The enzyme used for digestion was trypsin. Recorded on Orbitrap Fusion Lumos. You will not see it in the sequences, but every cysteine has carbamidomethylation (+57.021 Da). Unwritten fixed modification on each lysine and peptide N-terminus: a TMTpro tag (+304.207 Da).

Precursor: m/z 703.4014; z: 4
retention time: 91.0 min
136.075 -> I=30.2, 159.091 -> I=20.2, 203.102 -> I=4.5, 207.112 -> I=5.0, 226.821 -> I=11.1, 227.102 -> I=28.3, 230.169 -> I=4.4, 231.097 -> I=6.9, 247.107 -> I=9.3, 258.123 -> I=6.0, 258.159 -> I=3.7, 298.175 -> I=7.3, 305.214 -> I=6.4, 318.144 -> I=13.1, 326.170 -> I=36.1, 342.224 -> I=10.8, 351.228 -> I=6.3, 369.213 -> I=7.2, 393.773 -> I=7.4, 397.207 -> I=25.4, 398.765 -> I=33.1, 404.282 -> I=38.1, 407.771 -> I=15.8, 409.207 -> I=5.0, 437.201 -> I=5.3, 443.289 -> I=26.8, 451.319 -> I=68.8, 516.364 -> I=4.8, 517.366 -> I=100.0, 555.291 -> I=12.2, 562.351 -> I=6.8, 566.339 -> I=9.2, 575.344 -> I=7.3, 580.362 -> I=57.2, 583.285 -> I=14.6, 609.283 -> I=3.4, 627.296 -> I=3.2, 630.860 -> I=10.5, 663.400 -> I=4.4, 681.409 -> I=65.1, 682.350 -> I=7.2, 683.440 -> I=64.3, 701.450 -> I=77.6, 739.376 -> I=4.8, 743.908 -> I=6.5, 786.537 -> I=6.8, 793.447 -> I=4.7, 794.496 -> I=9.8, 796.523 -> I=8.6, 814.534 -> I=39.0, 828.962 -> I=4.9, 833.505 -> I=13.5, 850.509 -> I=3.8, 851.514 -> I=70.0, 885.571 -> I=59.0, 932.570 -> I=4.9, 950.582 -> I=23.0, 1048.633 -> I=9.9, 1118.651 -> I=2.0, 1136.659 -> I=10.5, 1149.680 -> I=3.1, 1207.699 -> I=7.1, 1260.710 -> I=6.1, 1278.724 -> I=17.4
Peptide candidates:
* VIPSIAYTEPEVAWVGLTEK	confident
Molecular formula: C119[13C]14H210N24[15N]4O37; Theoretical neutral mass: 2809.5763 Da; Explained intensity: 81%; Backbone bonds with an ion: 16 of 19; Neutral mass: 2809.576 Da; Order taken from the database: P3-S4, P10-V12
Fragment matches: {"y(1)": 451.319, "y(2)": 580.362, "y(3)": 681.409, "y(4)": 794.496, "y(5)": 851.514, "y(6)": 950.582, "y(7)": 1136.659, "y(8)": 1207.699, "b(1)": 404.282, "b(2)": 517.366, "b(4)": 701.450, "b(5)": 814.534, "b(6)": 885.571, "b(7)": 1048.633, "b(8)": 1149.680, "b(9)": 1278.724, "y(2)-H2O": 562.351, "y(3)-H2O": 663.400, "y(5)-H2O": 833.505, "y(6)-H2O": 932.570, "y(7)-H2O": 1118.651, "b(4)-H2O": 683.440, "b(5)-H2O": 796.523, "b(9)-H2O": 1260.710, "a(5)": 786.537, "TE-CO internal": 203.102, "EP internal": 227.102, "TE internal": 231.097, "AW internal": 258.123, "IPS internal": 298.175, "PEV internal": 326.170, "PSIA internal": 369.213, "PEVA internal": 397.207, "PEVAW internal": 583.285, "PEVAWV internal": 682.350, "Y immonium": 136.075, "W immonium": 159.091, "cleaved tag": 305.214}